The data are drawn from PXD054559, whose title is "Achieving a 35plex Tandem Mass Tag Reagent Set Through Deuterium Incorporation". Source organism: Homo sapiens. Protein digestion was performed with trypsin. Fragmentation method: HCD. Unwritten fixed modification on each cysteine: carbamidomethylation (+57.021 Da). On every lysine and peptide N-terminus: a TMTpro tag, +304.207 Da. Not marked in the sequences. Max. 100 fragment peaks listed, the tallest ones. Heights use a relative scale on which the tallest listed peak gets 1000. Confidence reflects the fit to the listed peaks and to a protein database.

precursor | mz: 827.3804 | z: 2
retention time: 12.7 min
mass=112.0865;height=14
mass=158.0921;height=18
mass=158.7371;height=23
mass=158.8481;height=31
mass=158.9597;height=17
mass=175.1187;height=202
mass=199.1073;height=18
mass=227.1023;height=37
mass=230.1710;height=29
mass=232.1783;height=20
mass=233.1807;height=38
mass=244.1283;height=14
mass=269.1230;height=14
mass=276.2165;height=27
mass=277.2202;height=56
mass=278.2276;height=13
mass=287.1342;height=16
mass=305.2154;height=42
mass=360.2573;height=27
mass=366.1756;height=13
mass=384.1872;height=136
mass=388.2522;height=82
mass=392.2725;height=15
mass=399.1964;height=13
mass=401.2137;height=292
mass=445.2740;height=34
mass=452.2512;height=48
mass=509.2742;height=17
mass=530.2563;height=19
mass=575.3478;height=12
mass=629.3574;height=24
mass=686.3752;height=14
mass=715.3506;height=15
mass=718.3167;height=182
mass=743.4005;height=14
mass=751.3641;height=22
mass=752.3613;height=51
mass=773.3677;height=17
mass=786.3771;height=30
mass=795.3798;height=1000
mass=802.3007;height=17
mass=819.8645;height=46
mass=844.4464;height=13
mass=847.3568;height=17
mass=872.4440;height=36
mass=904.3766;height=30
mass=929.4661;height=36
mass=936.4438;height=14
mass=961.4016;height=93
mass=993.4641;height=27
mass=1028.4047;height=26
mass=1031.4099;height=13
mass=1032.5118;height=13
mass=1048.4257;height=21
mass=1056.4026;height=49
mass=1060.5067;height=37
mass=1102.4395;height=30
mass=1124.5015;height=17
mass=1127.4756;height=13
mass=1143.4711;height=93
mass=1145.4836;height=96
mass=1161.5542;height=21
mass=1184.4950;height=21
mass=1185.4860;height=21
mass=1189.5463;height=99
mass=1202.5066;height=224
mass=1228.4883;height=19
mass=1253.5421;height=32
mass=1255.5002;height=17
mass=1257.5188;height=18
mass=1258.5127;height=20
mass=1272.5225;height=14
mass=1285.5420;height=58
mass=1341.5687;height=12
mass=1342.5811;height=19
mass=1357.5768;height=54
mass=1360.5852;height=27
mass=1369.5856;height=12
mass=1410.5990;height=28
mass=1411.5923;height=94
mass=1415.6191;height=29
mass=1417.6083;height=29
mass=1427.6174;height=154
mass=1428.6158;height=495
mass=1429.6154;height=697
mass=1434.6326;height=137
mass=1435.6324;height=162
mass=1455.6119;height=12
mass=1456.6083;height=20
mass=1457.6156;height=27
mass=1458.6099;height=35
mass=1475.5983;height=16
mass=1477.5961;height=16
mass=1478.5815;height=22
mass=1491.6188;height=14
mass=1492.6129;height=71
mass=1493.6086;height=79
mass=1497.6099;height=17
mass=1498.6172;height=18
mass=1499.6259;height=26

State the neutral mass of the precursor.
(m/z − 1.00728) × 2 = 1652.746 Da.

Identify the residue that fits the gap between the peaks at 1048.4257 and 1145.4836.
It works out to 97.0579, which fits proline (P) (residue mass 97.0528).

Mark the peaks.
parent-CH4SO++ 795.38 | y3 401.21 | y12 1202.51 | y1 175.12 | y6 718.32 | y3-NH3 384.19 | b10-CH4SO 1189.55 | y11 1145.48 | y9 961.40 | b1 452.25 | whole tag 305.22 | b9-CH4SO 1060.51 | b7-CH4SO 872.44 | b8-CH4SO 929.47 | b2-CH4SO 445.27 | b10 1253.54 | y8 904.38 | b8 993.46 | b4-CH4SO 629.36 | y10 1048.43 | y12-NH3 1185.49 | y12-H2O 1184.50 | y4 530.26 | y1-NH3 158.09 | y7 847.36 | b9 1124.50 | b2 509.27 | y2-NH3 287.13 | b7 936.44 | b5-CH4SO 686.38 | immonium R-NH3 112.09 | b6-CH4SO 743.40 | y11-H2O 1127.48 | y10-NH3 1031.41

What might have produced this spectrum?
M[Oxidation]GPSGGEGMEPER
Probability correct: 0.99

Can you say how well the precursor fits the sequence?
The theoretical m/z is 827.3802, which gives an error of +0.2 ppm.